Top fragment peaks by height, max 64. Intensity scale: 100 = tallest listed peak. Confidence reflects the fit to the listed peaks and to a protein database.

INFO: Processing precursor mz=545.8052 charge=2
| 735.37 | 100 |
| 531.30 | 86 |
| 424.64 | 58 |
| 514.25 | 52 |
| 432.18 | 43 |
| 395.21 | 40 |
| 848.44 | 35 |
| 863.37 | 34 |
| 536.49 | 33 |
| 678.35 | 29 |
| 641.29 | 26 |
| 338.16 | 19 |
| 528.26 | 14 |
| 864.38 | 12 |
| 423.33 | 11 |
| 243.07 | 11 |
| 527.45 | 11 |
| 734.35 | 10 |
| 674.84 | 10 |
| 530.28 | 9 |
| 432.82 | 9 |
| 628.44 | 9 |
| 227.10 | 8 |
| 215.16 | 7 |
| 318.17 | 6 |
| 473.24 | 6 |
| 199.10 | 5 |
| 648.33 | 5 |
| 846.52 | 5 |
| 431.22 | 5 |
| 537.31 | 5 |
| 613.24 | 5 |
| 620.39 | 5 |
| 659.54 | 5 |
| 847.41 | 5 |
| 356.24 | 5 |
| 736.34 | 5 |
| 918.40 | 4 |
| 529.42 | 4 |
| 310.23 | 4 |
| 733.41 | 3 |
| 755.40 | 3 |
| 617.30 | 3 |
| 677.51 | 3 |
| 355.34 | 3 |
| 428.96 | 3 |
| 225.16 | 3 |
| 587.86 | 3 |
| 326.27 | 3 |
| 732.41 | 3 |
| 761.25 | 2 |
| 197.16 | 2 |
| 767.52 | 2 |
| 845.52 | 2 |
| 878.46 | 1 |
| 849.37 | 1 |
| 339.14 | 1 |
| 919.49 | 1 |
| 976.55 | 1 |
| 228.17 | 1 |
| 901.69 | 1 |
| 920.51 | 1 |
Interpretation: ELLGFVNYK(+8.01)
Match probability: 0.99
PTMs: a heavy SILAC label on K9
Theoretical neutral mass: 1089.5950 Da
Error: +0.8 ppm
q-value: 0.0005
Species: Homo sapiens
Peak assignments: a2 = 215.16, b2-18 = 225.16, b2 = 243.07, y2 = 318.17, b3-18 = 338.16, b3 = 356.24, b4-18 = 395.21, y7^2 = 424.64, y3 = 432.18, y4-17 = 514.25, y4 = 531.30, prec-18^2 = 536.49, b6-18 = 641.29, y5 = 678.35, y6 = 735.37, y6 M+1 = 736.34, b7-18 = 755.40, y7 = 848.44, y7 M+1 = 849.37, b8-18 = 918.40

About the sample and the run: The biological material was derived from Homo sapiens. SILAC-labelled 293T cells transfected with tagged constructs; streptavidin affinity purification; pooled samples on SDS-PAGE, in-gel trypsin digestion; nanoLC C18 reversed phase, Orbitrap Velos Pro, data-dependent Top20 CID. The sample: strain: 293T; material: cell lysate; extract: streptavidin affinity purification. Proteolytic enzyme: trypsin. Which instrument? LTQ Orbitrap Velos. Low-resolution MS/MS; allow 0.5 m/z on fragment masses.